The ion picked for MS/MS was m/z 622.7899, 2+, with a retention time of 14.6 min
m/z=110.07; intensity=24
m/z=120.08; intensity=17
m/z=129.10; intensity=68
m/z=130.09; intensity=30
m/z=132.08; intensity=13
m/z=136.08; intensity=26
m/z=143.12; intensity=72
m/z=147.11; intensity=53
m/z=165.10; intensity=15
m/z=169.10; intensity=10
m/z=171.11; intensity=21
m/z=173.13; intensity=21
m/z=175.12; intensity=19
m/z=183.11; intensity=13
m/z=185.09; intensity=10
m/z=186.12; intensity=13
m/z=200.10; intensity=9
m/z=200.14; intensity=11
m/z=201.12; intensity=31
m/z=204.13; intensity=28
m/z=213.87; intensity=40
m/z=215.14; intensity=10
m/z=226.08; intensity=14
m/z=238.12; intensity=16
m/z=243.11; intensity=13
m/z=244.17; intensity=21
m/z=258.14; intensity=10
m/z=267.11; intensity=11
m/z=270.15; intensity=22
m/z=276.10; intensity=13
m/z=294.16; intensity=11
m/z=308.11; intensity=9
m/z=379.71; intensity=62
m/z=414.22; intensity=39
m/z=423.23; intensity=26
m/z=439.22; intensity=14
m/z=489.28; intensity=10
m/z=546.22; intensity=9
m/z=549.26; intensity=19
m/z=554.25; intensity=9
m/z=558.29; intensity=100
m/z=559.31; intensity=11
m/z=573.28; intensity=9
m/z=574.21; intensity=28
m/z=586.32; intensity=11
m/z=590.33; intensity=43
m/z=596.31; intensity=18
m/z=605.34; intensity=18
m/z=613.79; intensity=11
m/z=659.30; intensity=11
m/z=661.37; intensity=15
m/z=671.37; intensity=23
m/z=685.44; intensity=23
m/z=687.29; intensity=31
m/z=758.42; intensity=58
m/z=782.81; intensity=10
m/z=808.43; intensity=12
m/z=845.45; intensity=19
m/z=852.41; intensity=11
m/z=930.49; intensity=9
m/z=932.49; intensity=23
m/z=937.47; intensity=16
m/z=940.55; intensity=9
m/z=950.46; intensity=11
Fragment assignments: 558.29 y6; 129.10 y1-18; 147.11 y1; 687.29 b5; 130.09 y1-17; 574.21 b4; 204.13 y2; 110.07 H immonium; 671.37 y7; 549.26 y10^2+; 120.08 F immonium; 937.47 y9; 186.12 y2-18; 808.43 y8; 659.30 a5; 308.11 b2
Best match: FC[+57.0215]EHIPAGEGK (near certain, 99%)
Modifications: carbamidomethylation on C2; Precursor error: -0.2 ppm; Explained intensity: 34%; Cleavages seen: 7 of 10; Protein match: Golgi apparatus protein 1 (glg1a, A0A8M1PU45); Location: 293-303; Organism: Danio rerio; Stretches of unproven order: P6-E9

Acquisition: The specimen is from Danio rerio. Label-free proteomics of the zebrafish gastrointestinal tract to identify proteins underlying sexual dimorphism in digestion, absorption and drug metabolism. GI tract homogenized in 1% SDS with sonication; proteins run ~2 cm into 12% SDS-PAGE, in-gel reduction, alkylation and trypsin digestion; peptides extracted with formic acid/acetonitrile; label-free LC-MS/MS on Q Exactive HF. The proteins were cleaved with trypsin. The peptide ions were fragmented by HCD; the mass spectrometer was Q Exactive HF.